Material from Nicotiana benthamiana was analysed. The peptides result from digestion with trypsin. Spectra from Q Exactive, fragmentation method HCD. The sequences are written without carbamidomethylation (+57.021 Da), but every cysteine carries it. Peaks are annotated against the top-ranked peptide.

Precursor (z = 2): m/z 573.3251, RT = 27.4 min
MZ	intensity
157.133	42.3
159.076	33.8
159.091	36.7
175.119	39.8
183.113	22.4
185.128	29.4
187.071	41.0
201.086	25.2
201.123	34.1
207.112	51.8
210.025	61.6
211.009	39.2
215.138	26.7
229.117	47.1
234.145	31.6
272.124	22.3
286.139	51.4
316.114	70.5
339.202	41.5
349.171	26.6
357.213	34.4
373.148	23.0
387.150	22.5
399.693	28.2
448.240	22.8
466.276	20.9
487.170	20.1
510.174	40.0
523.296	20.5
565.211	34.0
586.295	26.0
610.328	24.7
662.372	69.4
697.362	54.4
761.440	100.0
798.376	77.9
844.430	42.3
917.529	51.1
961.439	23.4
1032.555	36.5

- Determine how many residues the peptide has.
  The peptide has 11 residues.

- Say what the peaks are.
  m/z 234.15: y2+
m/z 349.17: y3+
m/z 448.24: y4+
m/z 662.37: y6+
m/z 761.44: y7+
m/z 917.53: y9+
m/z 1032.56: y10+
m/z 229.12: b2+
m/z 286.14: b3+
m/z 201.12: a2+
m/z 272.12: internal-DGV
m/z 357.21: internal-GVVT

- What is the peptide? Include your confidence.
  LDGVVTLVDSK
Assignment confidence: 0.99
Lower-ranked matches: none close
Probably mixed in: VGFFSSGPPPR [z=2] - y1+ 175.12, y4+ 466.28, y5+ 523.30, y6+ 610.33, y7+ 697.36, y8+ 844.43